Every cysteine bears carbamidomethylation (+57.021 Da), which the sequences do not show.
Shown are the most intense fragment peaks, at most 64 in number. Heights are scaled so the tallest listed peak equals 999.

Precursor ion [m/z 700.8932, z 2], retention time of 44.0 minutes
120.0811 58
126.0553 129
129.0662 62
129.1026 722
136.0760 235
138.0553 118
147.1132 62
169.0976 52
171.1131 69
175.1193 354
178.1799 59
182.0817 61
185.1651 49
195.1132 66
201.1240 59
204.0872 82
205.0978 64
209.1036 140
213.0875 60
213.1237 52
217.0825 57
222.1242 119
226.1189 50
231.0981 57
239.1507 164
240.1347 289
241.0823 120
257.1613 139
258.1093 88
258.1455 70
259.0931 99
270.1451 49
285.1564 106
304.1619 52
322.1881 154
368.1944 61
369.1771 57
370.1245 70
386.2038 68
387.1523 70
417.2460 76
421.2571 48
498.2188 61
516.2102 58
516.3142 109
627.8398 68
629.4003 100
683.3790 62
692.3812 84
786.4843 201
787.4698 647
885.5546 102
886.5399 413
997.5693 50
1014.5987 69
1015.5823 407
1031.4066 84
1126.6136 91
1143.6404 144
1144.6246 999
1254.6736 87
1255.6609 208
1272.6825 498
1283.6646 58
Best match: KQEEVSAIVIQ[Deamidated]R
Conf.: 50%
Other possibilities: KQEEVSALVIQ[Deamidated]R (50%)
The I/L forms fit the peaks equally well.
Precursor neutral mass: 1399.772 Da
Marked peaks for the first candidate:
175.12 y1
231.10 internal EE-CO
239.15 b2-H2O
240.13 b2-NH3
241.08 internal EE-H2O
257.16 b2
258.11 internal QE
258.15 internal VSA
259.09 internal EE
304.16 y2
368.19 b3-H2O
369.18 b3-NH3
386.20 b3
387.15 internal QEE
417.25 y3
498.22 b4-NH3
516.31 y4
627.84 y11-H2O++
629.40 y5
692.38 precursor-NH3++
787.47 y7
886.54 y8
997.57 y9-H2O
1015.58 y9
1126.61 y10-H2O
1144.62 y10
1254.67 y11-H2O
1255.66 y11-NH3
1272.68 y11

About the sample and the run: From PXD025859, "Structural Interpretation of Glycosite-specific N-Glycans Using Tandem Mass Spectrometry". Sample conditions: organism: Mus musculus; material: brain; treatment: sialidase. Digestion: trypsin. Mass spectrometer Orbitrap Fusion Lumos, fragmentation HCD.